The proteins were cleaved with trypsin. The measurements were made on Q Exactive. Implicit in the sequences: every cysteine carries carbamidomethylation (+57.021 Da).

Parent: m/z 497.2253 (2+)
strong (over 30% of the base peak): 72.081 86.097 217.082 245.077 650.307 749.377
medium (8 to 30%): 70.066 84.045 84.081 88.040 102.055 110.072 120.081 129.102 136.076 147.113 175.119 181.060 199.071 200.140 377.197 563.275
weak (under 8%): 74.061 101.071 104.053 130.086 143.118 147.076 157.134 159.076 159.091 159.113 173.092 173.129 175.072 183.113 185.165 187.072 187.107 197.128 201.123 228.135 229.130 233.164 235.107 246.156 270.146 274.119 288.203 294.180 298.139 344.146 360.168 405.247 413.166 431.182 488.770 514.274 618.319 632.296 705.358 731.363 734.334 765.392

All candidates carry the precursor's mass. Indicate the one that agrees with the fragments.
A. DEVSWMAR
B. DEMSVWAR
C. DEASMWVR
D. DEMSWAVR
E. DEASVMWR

DEVSWMAR (A). How many b and y ions does each candidate match? 9 for A, 4 for B, 3 for C, 3 for D and 3 for E.

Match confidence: very high, 99%
Identified fragments:
y1: 175.119
y2: 246.156
y3: 377.197
y4: 563.275
y5: 650.307
y6: 749.377
b2: 245.077
b3: 344.146
b4: 431.182
y2-NH3: 229.130
y3-NH3: 360.168
y5-H2O: 632.296
y6-H2O: 731.363
b4-H2O: 413.166
a1: 88.040
a2: 217.082
internal VS-CO: 159.113
internal VS: 187.107
internal SW: 274.119
immonium V: 72.081
immonium E-H2O: 84.045
immonium E: 102.055
immonium M: 104.053
immonium W: 159.091